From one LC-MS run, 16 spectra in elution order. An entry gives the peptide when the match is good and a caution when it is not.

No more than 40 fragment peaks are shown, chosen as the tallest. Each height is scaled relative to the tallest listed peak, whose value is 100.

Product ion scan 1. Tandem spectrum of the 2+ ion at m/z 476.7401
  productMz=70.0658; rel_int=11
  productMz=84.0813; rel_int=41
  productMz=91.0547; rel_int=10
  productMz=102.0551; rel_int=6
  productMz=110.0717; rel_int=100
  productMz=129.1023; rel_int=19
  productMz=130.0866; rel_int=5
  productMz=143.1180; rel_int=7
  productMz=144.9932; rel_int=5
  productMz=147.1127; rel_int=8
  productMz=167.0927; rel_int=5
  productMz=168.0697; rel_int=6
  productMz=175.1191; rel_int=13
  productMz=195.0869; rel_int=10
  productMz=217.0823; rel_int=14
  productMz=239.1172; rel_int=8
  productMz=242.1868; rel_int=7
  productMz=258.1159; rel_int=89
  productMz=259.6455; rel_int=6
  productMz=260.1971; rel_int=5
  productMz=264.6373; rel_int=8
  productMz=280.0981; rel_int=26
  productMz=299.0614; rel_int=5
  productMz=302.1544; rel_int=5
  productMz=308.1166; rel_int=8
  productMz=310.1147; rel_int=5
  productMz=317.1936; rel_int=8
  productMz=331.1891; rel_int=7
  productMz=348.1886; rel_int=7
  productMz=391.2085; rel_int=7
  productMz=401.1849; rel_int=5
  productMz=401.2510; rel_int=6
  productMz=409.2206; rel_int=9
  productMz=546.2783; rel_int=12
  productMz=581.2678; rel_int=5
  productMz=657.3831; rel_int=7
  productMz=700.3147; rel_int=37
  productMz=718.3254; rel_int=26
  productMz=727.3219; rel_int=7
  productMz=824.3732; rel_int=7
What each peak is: y1 +K 147.1127 | y4 +GGS 348.1886 | y7 +TYD 727.3219 | y8 +P 824.3732 | y1-18 129.1023 | y1-17 130.0866 | P immonium 70.0658 | K-17 immonium 84.0813
Best hit: KPTYDGGSK
Reliability: 90%

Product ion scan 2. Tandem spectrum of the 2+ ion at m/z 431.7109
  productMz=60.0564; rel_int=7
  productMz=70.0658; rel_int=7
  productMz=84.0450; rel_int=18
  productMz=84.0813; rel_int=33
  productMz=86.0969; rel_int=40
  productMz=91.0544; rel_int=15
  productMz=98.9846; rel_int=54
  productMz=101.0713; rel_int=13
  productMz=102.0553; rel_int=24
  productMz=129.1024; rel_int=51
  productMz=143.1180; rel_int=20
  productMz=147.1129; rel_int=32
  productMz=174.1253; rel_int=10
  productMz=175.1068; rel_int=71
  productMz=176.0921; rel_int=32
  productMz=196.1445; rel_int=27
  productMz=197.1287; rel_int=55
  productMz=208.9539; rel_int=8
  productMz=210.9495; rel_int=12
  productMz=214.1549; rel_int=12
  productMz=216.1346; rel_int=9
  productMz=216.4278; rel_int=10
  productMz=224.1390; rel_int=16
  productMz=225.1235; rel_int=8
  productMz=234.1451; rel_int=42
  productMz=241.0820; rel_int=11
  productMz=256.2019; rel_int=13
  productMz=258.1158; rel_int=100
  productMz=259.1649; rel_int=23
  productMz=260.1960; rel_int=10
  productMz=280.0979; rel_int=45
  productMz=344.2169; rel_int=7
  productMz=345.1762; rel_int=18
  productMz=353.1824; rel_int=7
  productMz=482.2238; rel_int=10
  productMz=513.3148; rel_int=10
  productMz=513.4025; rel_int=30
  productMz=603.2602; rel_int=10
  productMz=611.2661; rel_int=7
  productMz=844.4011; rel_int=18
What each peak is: y1 +K 147.1129 | y2 +S 234.1451 | y1-18 129.1024 | y2-18 216.1346 | y3-18 345.1762 | y5-18 603.2602 | b2-18 224.1390 | b2-17 225.1235 | b3-18 353.1824 | b4-18 482.2238 | b5-18 611.2661 | a1 101.0713 | a2 214.1549 | E-18 immonium 84.0450 | K-17 immonium 84.0813 | L/I immonium 86.0969 | E immonium 102.0553
Best hit: QLEEESK
Reliability: 90%

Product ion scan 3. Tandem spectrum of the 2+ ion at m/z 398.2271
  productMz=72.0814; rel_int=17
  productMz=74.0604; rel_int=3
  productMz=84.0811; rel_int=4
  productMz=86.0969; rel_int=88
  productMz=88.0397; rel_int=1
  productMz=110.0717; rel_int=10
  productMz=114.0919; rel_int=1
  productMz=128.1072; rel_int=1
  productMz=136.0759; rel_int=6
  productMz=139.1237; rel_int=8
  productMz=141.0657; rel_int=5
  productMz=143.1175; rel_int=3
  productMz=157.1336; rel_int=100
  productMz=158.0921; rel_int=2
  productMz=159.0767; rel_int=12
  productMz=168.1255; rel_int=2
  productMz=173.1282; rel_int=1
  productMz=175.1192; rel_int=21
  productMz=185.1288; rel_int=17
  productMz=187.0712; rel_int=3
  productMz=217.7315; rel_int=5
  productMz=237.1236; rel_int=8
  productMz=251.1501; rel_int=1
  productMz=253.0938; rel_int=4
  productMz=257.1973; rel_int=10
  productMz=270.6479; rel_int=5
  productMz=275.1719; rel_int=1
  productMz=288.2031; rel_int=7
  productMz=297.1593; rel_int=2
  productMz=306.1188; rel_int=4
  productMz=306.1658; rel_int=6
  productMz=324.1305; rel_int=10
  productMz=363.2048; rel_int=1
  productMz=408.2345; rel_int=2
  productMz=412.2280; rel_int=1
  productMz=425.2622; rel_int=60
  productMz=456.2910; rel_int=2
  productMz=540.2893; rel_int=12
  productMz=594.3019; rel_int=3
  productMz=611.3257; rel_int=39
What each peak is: y1 +R 175.1192 | y2 +I 288.2031 | y3 +H 425.2622 | y4 +D 540.2893 | y4(2+) 270.6479 | y5 +A 611.3257 | y5(2+) 306.1658 | b2 +AI 185.1288 | y1-17 158.0921 | y3-17 408.2345 | y5-17 594.3019 | y5-18(2+) 297.1593 | a2 157.1336 | internal-AD-28 159.0767 | internal-AD 187.0712 | internal-HI 251.1501 | internal-DH 253.0938 | internal-ADH 324.1305 | L/I immonium 86.0969 | D immonium 88.0397 | H immonium 110.0717
Best hit: AIADHIR
Reliability: 80%

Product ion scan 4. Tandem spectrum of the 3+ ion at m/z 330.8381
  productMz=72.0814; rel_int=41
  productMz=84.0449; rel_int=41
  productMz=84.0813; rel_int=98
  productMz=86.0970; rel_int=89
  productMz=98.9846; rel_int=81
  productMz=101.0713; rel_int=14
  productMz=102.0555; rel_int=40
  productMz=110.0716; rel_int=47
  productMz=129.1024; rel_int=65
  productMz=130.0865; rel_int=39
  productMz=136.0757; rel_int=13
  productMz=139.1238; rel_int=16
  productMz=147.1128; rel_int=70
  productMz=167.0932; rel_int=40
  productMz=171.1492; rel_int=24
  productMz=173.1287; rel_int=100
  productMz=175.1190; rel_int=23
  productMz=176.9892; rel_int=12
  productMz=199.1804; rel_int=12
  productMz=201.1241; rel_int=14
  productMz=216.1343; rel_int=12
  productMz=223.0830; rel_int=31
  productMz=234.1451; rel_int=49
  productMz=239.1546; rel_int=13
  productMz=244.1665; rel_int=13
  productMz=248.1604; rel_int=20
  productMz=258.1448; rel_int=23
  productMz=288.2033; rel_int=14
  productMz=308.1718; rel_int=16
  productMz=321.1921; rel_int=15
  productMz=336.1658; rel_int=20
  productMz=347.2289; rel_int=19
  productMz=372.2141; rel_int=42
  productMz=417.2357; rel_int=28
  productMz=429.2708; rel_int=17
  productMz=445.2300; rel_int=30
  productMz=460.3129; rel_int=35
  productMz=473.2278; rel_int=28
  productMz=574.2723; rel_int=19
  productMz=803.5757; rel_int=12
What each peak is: y1 +K 147.1128 | y7(2+) 445.2300 | b4 473.2278 | y1-18 129.1024 | y1-17 130.0865 | y2-18 258.1448 | y3-17 372.2141 | E-18 immonium 84.0449 | K-17 immonium 84.0813 | L/I immonium 86.0970 | E immonium 102.0555
Best hit: TEELEIEK
Reliability: 90%

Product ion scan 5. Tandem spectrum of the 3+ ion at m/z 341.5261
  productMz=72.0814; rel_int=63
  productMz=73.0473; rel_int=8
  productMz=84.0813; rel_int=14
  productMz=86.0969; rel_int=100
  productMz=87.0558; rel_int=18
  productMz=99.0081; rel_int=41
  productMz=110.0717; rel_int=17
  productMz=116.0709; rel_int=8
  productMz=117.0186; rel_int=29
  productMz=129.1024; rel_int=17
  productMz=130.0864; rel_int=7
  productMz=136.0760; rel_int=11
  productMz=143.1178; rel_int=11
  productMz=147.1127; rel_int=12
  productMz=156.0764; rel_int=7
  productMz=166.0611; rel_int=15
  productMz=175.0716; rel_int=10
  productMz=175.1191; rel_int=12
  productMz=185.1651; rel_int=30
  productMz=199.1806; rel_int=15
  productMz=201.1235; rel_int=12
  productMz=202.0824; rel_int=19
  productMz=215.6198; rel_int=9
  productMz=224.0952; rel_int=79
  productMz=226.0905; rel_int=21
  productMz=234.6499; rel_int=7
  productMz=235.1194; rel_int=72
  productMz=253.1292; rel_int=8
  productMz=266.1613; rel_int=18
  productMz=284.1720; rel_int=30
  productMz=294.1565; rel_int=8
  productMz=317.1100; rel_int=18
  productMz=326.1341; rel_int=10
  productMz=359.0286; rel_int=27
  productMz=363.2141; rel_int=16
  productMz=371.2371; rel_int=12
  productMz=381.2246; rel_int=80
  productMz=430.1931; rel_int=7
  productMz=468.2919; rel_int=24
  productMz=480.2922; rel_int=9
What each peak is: y1 +K 147.1127 | y2 +H 284.1720 | y3 +P 381.2246 | y4 +V 480.2922 | b2 +NS 202.0824 | b3 +D 317.1100 | b4 +I 430.1931 | y1-18 129.1024 | y1-17 130.0864 | y2-18 266.1613 | y3-18 363.2141 | a1 87.0558 | internal-PH 235.1194 | V immonium 72.0814 | K-17 immonium 84.0813 | L/I immonium 86.0969 | H immonium 110.0717
Best hit: NSDIIVPHK
Reliability: 99%

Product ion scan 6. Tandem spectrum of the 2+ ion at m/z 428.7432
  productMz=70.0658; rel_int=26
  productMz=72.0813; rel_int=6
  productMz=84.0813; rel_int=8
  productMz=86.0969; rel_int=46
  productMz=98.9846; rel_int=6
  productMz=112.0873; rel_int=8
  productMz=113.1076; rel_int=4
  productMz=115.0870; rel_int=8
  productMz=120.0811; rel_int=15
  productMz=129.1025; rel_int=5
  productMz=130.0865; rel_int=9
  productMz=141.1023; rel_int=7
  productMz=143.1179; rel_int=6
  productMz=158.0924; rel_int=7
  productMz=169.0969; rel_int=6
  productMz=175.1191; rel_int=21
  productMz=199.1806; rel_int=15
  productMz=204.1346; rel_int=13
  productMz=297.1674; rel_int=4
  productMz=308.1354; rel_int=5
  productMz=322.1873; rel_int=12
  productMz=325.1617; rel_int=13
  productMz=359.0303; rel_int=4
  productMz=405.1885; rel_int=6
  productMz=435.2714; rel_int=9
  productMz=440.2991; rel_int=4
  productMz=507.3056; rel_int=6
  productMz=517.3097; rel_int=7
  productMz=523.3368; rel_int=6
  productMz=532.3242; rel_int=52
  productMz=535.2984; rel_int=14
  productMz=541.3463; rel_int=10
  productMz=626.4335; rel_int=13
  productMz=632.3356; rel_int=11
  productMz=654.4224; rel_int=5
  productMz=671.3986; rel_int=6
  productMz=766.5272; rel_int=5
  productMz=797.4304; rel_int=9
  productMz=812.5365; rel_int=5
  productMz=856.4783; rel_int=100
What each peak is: y1 +R 175.1191 | y2 +F 322.1873 | y3 +L 435.2714 | y4 +P 532.3242 | b3 +[Gln->pyro-Glu]-QGR 325.1617 | b5 +PL 535.2984 | y1-17 158.0924 | y5-17 671.3986 | b3-17 308.1354 | b4-17 405.1885 | a3 297.1674 | a5 507.3056 | prec 856.4783 | P immonium 70.0658 | L/I immonium 86.0969 | R-17 immonium 112.0873 | F immonium 120.0811
Best hit: [Gln->pyro-Glu]-QGRPLFR
Reliability: 99%

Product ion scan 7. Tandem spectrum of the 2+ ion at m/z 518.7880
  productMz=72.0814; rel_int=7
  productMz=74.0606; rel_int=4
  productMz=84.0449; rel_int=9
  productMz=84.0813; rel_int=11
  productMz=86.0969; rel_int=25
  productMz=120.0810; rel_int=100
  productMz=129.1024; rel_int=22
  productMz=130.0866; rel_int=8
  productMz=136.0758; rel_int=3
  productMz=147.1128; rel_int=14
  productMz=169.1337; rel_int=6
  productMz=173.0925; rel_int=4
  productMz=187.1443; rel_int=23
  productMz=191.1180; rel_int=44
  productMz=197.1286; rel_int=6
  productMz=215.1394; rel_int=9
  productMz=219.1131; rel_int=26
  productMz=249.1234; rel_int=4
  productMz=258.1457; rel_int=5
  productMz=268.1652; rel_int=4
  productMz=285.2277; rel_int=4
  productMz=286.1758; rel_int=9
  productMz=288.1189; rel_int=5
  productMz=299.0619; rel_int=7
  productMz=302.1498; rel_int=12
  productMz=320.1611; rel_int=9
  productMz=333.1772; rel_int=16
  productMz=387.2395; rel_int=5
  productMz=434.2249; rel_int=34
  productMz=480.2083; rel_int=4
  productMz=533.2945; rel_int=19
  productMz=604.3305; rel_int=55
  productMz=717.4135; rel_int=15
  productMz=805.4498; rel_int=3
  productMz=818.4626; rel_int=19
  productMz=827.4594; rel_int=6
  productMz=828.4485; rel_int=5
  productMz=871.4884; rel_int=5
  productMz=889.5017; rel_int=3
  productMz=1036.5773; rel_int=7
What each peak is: y1 +K 147.1128 | y5 604.3305 | y6 +L 717.4135 | y7 +T 818.4626 | b2 +AF 219.1131 | b3 +T 320.1611 | y1-18 129.1024 | y1-17 130.0866 | b3-18 302.1498 | a2 191.1180 | internal-TL-28 187.1443 | internal-TL-18 197.1286 | internal-TL 215.1394 | internal-FT 249.1234 | T immonium 74.0606 | E-18 immonium 84.0449 | K-17 immonium 84.0813 | L/I immonium 86.0969 | F immonium 120.0810
Best hit: AFTLNETLK
Reliability: 80%

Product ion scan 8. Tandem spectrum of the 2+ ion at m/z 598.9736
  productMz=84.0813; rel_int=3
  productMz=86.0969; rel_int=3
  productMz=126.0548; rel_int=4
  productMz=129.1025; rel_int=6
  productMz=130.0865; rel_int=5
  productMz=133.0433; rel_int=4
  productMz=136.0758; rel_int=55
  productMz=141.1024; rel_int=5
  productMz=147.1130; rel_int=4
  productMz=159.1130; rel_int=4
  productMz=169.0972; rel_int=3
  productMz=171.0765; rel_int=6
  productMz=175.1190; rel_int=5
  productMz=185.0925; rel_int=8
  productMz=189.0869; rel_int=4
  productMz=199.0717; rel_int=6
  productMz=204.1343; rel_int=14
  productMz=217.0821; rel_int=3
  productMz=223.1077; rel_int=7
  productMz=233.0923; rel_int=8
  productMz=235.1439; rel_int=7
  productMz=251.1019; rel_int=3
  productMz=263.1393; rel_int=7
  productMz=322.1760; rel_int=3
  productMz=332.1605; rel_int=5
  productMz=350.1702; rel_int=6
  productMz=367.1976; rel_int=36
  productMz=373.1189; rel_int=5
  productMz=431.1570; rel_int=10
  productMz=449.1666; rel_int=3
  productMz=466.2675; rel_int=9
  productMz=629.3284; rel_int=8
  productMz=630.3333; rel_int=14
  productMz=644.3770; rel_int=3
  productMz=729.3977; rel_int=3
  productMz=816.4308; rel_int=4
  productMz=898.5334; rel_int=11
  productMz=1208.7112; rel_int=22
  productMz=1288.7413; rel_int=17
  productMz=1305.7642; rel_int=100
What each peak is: -
Best hit: unassigned

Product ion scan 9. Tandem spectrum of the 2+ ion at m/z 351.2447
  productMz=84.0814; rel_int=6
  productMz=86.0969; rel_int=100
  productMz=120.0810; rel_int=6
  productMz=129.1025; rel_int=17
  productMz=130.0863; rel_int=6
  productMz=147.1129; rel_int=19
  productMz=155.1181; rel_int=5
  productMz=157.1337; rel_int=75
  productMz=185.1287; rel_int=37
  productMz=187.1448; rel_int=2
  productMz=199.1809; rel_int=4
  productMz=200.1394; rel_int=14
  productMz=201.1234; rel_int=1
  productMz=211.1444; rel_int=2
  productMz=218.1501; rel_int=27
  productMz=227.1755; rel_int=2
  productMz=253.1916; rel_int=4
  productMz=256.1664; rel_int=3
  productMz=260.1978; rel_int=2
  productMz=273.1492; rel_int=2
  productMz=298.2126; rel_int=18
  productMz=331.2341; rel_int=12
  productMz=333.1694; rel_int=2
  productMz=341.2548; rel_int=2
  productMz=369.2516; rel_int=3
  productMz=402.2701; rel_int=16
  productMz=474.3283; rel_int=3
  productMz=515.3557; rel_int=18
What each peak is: -
Best hit: not identified

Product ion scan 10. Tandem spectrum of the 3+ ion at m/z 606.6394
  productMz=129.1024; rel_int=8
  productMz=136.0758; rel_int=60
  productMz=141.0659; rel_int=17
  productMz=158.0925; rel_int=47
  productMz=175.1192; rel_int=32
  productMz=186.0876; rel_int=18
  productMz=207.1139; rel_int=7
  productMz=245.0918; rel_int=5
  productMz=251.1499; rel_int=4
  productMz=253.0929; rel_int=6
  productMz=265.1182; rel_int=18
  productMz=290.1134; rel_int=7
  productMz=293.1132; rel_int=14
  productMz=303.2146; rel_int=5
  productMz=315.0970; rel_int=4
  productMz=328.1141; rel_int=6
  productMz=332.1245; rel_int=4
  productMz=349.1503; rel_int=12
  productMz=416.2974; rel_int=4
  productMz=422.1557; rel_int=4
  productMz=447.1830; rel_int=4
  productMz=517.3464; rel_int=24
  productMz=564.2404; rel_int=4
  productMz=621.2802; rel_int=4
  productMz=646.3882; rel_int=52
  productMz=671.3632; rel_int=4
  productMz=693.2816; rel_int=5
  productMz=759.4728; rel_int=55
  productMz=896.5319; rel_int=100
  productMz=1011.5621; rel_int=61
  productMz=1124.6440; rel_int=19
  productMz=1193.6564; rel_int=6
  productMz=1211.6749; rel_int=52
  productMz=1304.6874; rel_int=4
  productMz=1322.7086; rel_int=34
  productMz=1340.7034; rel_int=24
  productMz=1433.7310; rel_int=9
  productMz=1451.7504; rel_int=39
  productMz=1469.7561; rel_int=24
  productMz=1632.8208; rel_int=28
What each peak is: y1 +R 175.1192 | y2 +K 303.2146 | y3 +L 416.2974 | y4 +T 517.3464 | y5 +E 646.3882 | y6 +L 759.4728 | y7 +H 896.5319 | y8 +D 1011.5621 | y9 +L 1124.6440 | y10 +S 1211.6749 | y12 +EE 1469.7561 | y13 +Y 1632.8208 | b2 +NA 186.0876 | b3 +Y 349.1503 | y10-18 1193.6564 | y11-18 1322.7086 | y12-18 1451.7504 | b3-17 332.1245 | a2 158.0925 | internal-HL 251.1499 | internal-DH 253.0929 | internal-YE-28 265.1182 | internal-YE 293.1132 | internal-YEE 422.1557 | Y immonium 136.0758
Best hit: NAYEESLDHLETLKR
Reliability: 99%

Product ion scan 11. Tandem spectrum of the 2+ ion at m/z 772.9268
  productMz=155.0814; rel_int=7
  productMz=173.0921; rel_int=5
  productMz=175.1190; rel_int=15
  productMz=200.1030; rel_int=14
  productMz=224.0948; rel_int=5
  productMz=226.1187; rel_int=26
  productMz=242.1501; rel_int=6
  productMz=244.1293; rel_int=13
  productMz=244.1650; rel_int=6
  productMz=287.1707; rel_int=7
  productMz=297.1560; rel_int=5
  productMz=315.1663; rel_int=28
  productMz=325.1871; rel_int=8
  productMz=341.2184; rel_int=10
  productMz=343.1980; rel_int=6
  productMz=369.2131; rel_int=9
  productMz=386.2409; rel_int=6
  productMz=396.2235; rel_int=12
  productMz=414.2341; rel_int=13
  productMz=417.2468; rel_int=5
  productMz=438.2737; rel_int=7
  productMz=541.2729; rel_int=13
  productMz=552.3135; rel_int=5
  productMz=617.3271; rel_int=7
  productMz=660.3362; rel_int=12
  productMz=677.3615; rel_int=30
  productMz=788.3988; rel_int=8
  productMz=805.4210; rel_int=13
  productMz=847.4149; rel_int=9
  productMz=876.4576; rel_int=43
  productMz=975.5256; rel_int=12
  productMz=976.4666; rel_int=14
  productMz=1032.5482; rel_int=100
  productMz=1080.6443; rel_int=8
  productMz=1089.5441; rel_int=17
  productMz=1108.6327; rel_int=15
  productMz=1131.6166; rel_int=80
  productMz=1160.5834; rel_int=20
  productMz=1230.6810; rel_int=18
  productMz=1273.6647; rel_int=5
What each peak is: y1 +R 175.1190 | y3 +LE 417.2468 | y5 +PY 677.3615 | y6 +Q 805.4210 | y7 +A 876.4576 | y8 +V 975.5256 | y9 +G 1032.5482 | y10 +V 1131.6166 | y11 +V 1230.6810 | b2 +AT 173.0921 | b3 +A 244.1293 | b4 +A 315.1663 | b5 +V 414.2341 | y5-17 660.3362 | y6-17 788.3988 | b2-18 155.0814 | b3-18 226.1187 | b4-18 297.1560 | b5-18 396.2235 | b7-18 552.3135 | a4 287.1707 | a5 386.2409 | internal-AQ 200.1030 | internal-AAV 242.1501 | internal-AAVV 341.2184 | internal-TAAV 343.1980
Best hit: ATAAVVGVAQPYLER
Reliability: 99%

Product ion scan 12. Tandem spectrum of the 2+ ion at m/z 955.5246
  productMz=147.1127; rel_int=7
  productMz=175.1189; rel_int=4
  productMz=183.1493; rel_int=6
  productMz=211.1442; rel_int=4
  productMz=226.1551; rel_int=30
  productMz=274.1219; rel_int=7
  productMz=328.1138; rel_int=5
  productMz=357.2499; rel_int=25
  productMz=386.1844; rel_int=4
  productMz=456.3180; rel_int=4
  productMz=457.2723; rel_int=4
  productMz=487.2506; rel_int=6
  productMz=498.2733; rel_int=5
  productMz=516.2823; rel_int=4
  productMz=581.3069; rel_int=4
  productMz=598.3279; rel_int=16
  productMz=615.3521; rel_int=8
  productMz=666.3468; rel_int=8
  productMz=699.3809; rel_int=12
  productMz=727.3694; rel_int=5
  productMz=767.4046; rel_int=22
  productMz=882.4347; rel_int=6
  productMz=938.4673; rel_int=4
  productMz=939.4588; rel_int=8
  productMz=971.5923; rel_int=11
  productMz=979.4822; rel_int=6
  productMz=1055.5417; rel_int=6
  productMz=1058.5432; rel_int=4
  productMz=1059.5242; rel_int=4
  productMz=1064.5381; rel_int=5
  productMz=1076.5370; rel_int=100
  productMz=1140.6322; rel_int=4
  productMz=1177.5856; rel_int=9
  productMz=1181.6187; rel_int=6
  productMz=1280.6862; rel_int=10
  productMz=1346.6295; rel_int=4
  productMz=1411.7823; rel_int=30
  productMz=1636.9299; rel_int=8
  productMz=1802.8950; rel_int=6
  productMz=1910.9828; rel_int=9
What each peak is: y1 +K 147.1127 | y3 +PL 357.2499 | y4 +V 456.3180 | y9 971.5923 | y13 1411.7823 | y15 +PK 1636.9299 | b2 +IC[Carbamidomethyl] 274.1219 | b8 939.4588 | internal-PDD 328.1138 | internal-C[Carbamidomethyl]PK 386.1844 | internal-PFATV 516.2823 | internal-PFATVV 615.3521 | internal-PKPDDL 666.3468
Best hit: IC[Carbamidomethyl]PKPDDLPFATVVPLK
Reliability: 90%

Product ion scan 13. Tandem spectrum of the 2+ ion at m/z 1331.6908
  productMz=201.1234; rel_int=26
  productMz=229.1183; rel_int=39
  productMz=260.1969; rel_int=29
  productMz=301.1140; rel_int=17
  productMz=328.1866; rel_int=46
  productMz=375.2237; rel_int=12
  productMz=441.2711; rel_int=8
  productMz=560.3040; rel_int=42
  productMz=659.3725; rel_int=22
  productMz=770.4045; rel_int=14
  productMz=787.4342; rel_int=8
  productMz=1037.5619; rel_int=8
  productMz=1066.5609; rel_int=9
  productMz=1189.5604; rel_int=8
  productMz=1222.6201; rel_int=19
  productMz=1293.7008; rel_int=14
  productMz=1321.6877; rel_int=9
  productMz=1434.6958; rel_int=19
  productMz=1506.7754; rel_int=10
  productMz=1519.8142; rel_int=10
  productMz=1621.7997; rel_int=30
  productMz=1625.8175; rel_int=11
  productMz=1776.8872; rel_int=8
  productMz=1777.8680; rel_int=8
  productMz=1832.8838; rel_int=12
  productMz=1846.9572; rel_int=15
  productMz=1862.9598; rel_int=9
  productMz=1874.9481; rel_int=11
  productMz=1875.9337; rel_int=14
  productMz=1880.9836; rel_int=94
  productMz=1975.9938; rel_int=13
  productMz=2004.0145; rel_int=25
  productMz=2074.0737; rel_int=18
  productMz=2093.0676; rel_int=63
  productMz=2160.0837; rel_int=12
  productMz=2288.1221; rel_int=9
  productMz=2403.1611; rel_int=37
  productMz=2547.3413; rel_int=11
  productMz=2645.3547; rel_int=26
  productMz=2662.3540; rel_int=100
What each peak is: y2 +LK 260.1969 | y3 +D 375.2237 | y5 +GQ 560.3040 | y6 +V 659.3725 | y7 +Q 787.4342 | y15 1625.8175 | y17 +VR 1880.9836 | y19 +PD 2093.0676 | y23 2547.3413 | b2 +DL 229.1183 | b3 +V 328.1866 | b4 +I 441.2711 | b9 1037.5619 | b16 1776.8872 | b17 +V 1875.9337 | b18 +Q 2004.0145 | b20 +VG 2160.0837 | y7-17 770.4045 | a2 201.1234 | internal-GQD 301.1140
Best hit: DLVIEPDVRPAFSSYSVQVGQDLK
Reliability: 99%

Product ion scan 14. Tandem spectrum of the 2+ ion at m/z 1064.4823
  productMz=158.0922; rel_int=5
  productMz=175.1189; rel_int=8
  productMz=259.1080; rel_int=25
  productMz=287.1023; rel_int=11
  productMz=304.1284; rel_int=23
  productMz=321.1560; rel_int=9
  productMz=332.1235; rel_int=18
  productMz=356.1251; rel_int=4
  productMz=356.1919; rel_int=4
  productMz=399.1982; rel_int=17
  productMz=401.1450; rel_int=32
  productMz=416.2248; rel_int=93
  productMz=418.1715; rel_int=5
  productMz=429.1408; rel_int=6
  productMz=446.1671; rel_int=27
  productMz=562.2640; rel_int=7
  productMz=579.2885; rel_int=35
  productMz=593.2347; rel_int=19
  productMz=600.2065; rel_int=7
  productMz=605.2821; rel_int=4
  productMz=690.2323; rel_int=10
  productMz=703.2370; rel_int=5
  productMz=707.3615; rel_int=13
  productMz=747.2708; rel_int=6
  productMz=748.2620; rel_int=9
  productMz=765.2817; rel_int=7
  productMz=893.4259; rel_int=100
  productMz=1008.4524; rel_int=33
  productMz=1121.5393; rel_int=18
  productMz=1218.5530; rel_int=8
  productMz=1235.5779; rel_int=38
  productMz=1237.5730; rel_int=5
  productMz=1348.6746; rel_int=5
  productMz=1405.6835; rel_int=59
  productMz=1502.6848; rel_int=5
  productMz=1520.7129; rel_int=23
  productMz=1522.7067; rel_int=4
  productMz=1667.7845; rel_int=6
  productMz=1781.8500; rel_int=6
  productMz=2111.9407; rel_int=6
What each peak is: -
Best hit: unassigned

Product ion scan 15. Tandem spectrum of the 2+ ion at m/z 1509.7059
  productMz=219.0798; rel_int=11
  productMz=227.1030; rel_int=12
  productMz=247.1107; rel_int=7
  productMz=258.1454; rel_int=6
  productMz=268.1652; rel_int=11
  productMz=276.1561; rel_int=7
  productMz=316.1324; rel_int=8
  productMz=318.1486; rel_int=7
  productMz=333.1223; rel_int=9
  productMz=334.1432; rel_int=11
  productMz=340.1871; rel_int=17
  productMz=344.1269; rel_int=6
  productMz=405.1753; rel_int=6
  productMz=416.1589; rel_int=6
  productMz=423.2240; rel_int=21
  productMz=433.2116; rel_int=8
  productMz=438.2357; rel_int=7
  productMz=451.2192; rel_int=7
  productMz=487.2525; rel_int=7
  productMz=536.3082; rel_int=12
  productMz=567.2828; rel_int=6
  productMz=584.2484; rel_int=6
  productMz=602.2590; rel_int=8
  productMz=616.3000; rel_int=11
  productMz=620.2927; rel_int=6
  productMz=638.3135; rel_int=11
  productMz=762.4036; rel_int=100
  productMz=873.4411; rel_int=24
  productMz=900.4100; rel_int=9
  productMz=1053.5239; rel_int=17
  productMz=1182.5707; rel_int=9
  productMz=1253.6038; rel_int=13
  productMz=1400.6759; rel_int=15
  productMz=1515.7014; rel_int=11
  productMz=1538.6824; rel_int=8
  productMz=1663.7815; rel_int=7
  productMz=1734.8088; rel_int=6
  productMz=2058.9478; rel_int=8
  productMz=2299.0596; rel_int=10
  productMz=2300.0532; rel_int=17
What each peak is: y2 +EK 276.1561 | y3 +F 423.2240 | y4 +L 536.3082 | y6 +PE 762.4036 | y8 +YQ 1053.5239 | y9 +E 1182.5707 | y10 +A 1253.6038 | y11 +F 1400.6759 | y12 +D 1515.7014 | b4 433.2116 | y2-18 258.1454 | y7-17 873.4411 | b3-18 268.1652 | internal-M[Oxidation]A 219.0798 | internal-PE 227.1030 | internal-VM[Oxidation] 247.1107 | internal-SVM[Oxidation]-18 316.1324 | internal-VM[Oxidation]A 318.1486 | internal-M[Oxidation]AN 333.1223 | internal-SVM[Oxidation] 334.1432 | internal-PEL 340.1871 | internal-PSGPV 438.2357 | internal-PELF 487.2525 | internal-PELFE 616.3000
Best hit: VSVM[Oxidation]ANTPSGPVEAFDFAEYQPELFEK
Reliability: 90%

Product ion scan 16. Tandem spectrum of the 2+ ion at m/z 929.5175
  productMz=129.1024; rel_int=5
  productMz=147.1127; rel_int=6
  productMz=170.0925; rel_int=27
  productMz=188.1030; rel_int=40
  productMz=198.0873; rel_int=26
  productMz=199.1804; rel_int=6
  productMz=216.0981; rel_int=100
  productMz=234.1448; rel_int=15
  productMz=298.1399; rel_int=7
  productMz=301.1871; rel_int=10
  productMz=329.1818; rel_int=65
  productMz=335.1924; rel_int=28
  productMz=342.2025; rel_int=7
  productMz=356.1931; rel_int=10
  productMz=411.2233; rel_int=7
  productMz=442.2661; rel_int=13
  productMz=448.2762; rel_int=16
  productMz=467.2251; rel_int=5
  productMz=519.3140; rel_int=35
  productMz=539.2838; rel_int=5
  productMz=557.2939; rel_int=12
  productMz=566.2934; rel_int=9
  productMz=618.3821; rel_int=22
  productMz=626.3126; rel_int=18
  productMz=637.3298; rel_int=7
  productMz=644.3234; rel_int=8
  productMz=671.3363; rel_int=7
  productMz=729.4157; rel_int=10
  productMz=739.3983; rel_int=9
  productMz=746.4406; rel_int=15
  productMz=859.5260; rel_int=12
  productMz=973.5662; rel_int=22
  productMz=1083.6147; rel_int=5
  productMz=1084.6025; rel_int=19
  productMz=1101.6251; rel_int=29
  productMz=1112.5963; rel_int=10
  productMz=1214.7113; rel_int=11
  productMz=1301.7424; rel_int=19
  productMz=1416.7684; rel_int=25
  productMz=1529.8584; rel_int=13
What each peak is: -
Best hit: no reliable match

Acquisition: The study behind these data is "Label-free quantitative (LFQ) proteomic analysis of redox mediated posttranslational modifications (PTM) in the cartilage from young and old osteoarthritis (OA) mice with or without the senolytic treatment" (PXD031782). The sample was sourced from Mus musculus. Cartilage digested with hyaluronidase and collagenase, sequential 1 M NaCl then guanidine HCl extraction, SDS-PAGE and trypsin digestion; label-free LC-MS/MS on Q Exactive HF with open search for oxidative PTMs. Sample details: strain: C57BL/6; material: knee joint cartilage; health: osteoarthritis (anterior cruciate ligament transection). Digestion: trypsin. The spectra were recorded on Q Exactive HF.